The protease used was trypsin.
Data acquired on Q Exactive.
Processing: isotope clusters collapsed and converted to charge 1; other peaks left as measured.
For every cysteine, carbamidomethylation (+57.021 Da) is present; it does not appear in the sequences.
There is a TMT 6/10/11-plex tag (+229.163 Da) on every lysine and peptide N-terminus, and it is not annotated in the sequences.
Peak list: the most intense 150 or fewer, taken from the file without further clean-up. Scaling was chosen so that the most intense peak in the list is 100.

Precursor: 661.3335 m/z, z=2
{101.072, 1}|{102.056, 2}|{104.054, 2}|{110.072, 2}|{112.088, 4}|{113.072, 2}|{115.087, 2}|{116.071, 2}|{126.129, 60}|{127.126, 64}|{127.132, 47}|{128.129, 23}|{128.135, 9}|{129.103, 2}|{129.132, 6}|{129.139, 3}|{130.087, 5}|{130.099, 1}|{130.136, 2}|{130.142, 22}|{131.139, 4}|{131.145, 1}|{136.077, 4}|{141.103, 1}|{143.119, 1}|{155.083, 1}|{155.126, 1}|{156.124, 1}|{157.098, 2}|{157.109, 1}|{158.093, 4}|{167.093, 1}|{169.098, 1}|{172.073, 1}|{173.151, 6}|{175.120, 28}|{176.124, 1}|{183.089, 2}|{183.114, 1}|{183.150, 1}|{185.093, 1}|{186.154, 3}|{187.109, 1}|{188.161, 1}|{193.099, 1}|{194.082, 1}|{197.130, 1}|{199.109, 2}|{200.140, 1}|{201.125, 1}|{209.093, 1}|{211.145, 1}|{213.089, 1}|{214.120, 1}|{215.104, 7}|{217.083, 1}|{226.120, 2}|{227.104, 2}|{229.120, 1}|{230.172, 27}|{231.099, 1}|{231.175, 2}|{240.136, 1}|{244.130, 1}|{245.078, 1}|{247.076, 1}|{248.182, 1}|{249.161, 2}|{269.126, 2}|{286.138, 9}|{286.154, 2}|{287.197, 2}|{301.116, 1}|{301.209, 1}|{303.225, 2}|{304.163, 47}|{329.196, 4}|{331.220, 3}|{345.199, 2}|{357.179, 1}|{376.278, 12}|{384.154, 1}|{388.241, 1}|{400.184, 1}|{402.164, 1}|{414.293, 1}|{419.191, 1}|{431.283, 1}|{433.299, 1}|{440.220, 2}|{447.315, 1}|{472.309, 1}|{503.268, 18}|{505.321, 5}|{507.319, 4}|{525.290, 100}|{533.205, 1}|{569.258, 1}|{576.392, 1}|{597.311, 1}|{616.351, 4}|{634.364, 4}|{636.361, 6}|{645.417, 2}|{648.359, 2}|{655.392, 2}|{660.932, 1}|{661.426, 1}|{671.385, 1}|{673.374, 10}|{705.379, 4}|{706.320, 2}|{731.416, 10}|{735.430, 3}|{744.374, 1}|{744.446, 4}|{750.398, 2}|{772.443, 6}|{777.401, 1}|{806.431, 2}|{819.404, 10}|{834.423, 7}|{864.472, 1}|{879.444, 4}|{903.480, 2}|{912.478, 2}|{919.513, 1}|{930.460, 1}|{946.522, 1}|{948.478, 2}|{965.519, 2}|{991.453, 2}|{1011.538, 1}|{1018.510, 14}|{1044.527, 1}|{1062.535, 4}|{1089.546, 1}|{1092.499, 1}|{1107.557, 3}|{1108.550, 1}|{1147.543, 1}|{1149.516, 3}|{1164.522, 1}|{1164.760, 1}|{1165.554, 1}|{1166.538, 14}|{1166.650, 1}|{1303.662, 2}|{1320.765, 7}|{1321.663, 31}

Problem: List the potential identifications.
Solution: TGDIGVMDER
ID confidence: high, 99%
Close rivals: none

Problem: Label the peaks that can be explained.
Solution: 102.06: E immonium | 104.05: M immonium | 112.09: R-NH3 immonium | 126.13: reporter | 127.13: reporter | 127.13: reporter | 128.13: reporter | 128.14: reporter | 129.13: reporter | 129.14: reporter | 130.14: reporter | 130.14: reporter | 131.14: reporter | 131.15: reporter | 157.11: y1-H2O | 158.09: y1-NH3 | 175.12: y1 | 176.12: y1+i | 230.17: cleaved tag | 231.18: cleaved tag+i | 286.15: y2-H2O | 303.23: a1 | 304.16: y2 | 331.22: b1 | 388.24: b2 | 402.16: y3-NH3 | 419.19: y3 | 503.27: b3 | 533.21: y4-NH3 | 616.35: b4 | 673.37: b5 | 706.32: y6 | 744.45: a6 | 772.44: b6 | 819.40: y7 | 903.48: b7 | 991.45: y9 | 1018.51: b8 | 1147.54: b9 | 1321.66: precursor

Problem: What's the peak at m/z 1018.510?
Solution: The identity of the m/z 1018.510 peak is b8: the first 8 residues (TGDIGVMD), charge 1+.

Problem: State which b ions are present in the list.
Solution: b1, b2, b3, b4, b5, b6, b7, b8 and b9.

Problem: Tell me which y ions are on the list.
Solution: y1, y2, y3, y6, y7 and y9.

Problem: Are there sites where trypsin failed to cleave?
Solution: No.